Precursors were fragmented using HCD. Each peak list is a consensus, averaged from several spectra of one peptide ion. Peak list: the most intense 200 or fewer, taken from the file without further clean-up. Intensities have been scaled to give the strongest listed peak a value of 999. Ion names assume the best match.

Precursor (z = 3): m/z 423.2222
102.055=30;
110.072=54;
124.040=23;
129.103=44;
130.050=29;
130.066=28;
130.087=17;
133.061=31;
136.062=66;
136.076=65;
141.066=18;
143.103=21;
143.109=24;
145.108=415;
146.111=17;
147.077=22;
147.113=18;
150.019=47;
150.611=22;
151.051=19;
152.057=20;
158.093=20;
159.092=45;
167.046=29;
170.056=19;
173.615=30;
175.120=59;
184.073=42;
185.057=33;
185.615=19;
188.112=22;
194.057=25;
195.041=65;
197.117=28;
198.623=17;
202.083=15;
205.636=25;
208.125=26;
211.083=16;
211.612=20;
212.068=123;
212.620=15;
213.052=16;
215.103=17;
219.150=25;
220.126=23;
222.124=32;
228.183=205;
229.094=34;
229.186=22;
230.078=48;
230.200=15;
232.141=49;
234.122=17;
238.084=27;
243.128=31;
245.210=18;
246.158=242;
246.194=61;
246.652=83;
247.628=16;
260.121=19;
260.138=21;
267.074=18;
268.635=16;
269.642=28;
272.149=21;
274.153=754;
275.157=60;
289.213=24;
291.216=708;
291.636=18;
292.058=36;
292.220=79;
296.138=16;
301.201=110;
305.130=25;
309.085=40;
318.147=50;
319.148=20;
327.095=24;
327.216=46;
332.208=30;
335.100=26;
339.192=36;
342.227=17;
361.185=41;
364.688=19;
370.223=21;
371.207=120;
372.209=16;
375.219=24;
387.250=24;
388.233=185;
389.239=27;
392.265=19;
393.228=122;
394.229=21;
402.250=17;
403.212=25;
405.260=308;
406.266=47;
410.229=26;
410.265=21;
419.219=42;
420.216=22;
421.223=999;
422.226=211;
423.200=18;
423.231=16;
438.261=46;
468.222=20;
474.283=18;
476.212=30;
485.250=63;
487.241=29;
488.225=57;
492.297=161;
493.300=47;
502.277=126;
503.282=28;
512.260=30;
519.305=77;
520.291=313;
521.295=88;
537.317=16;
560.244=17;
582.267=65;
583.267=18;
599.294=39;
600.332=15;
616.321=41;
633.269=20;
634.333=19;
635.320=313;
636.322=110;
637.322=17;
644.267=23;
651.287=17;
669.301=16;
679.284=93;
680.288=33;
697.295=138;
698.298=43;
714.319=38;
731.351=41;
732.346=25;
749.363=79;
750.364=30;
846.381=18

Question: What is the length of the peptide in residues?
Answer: Its length is 8 residues.

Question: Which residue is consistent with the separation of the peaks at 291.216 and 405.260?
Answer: The spacing of 114.044 matches asparagine (N), whose residue mass is 114.043.

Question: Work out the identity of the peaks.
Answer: y1+ +K[+144.1021] (291.216); y2+ +N (405.260); y3+ +N (519.305); b1+ +[+144.1021]-E (274.153); b2+ +F (421.223); b3+ +V (520.291); b4+ +D (635.320); b5+ +N (749.363); y2-H2O+ (387.250); y2-NH3+ (388.233); y4-NH3+ (616.321); b2-H2O+ (403.212); b3-H2O+ (502.277); b5-H2O+ (731.351); b6-NH3+ (846.381); a1+ (246.158); a2+ (393.228); a3+ (492.297); p+++ (423.231); p++ (634.333); internal DN-CO (202.083); internal VD (215.103); internal NN (229.094); internal DN (230.078); internal FVDN (476.212); imm E (102.055); tag ion (145.108); tag ion isotope (146.111); b1+ isotope (275.157); y1+ isotope (292.220); y2-NH3+ isotope (389.239); a2+ isotope (394.229); y2+ isotope (406.266); b2+ isotope (422.226); a3+ isotope (493.300); b3-H2O+ isotope (503.282); b3+ isotope (521.295); b4+ isotope (636.322); b4+ 2nd isotope (637.322); b5-H2O+ isotope (732.346); b5+ isotope (750.364)

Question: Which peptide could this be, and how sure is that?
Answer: [+144.1021]-EFVDNNNK[+144.1021]
Posterior probability: 0.99
Also possible: none close